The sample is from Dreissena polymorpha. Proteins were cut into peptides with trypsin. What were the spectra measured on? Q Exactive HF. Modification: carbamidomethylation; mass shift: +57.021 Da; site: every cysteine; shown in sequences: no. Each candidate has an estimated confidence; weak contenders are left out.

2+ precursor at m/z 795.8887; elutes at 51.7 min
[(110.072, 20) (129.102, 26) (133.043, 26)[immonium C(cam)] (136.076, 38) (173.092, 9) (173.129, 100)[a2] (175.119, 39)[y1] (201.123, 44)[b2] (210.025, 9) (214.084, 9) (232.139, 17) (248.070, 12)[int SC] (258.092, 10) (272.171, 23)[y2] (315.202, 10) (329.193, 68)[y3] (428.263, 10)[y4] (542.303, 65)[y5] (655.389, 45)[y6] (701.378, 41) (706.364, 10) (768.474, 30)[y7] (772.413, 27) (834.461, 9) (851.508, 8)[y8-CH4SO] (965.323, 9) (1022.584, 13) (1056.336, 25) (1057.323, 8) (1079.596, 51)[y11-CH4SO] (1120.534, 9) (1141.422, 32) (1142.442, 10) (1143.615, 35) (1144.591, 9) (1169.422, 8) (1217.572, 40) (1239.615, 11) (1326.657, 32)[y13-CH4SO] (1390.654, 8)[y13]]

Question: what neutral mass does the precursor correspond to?
Computed: 1589.763 Da. Method: (m/z − 1.00728) × 2.

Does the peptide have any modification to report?
Yes, list oxidation on M8.

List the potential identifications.
TVSCGGNM[Oxidation]LLNVGPR
Conf.: 99%

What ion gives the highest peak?
For m/z 173.129, the assignment is a2: the first 2 residues (TV), charge 1+, minus CO.

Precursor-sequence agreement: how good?
The deviation from the calculated m/z of 795.8900 is -1.6 ppm.

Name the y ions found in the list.
y1, y2, y3, y4, y5, y6, y7 and y13.

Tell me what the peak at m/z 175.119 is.
At m/z 175.119: y1, corresponding to the last residue (R), charge 1+.